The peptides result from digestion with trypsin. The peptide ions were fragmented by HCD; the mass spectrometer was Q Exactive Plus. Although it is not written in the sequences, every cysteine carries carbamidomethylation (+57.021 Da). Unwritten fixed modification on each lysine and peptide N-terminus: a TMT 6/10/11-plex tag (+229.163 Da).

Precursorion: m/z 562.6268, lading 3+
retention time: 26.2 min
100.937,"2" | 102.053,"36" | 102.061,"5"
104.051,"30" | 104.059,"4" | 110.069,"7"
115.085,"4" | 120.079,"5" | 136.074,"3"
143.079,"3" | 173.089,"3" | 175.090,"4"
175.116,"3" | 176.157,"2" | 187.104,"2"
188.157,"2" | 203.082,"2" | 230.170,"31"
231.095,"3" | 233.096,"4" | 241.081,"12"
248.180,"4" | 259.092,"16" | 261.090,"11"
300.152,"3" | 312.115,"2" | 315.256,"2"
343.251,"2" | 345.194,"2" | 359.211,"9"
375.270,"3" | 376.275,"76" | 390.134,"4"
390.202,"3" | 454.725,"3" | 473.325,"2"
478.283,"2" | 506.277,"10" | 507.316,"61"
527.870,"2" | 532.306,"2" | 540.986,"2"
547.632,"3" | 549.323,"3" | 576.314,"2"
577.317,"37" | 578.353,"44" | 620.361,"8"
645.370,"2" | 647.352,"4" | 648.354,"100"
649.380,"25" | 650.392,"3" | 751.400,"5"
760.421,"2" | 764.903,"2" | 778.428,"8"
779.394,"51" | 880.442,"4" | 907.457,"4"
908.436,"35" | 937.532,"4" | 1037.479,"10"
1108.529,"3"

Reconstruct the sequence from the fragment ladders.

The precursor m/z of 562.6268 at charge 3+ translates to a neutral mass of 1684.859 Da.

y series read C-terminus first; origin at water plus a proton (19.018):
y1 376.275: +357.257 = K(+229.16)
y2 507.316: +131.041 = M
y3 578.353: +71.037 = A
y5 778.428: +200.075 = a gap, perhaps A + E
Beyond the last y ion, up to the whole peptide (MH+): 907.44 = a stretch that the mass alone does not identify

b-ion series, N-terminus onward, starting at 1.007 (a proton):
b1 359.211: +358.204 = E with the terminal +229.16
b2 506.277: +147.066 = F
b3 577.317: +71.040 = A
b4 648.354: +71.037 = A
b5 779.394: +131.040 = M
b6 908.436: +129.042 = E
b7 1037.479: +129.043 = E

The complement of y 578.353 lies 71.04 from b 1037.479: A

The sequence assigned to this spectrum is EFAAMEEAAMK, and its computed mass is 1684.857 Da.

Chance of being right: 99%
Fragment matches: [(376.275, "y_1+"), (507.316, "y_2+"), (578.353, "y_3+"), (778.428, "y_5+"), (359.211, "b_1+"), (506.277, "b_2+"), (577.317, "b_3+"), (648.354, "b_4+"), (779.394, "b_5+"), (908.436, "b_6+"), (1037.479, "b_7+"), (760.421, "y_5-H2O+"), (478.283, "a_2+"), (549.323, "a_3+"), (620.361, "a_4+"), (751.400, "a_5+"), (880.442, "a_6+"), (231.095, "internal EE-CO"), (233.096, "internal ME-CO"), (241.081, "internal EE-H2O"), (259.092, "internal EE"), (261.090, "internal ME"), (390.134, "internal MEE"), (102.053, "Imm-E"), (104.051, "Imm-M"), (120.079, "Imm-F"), (230.170, "intact tag")]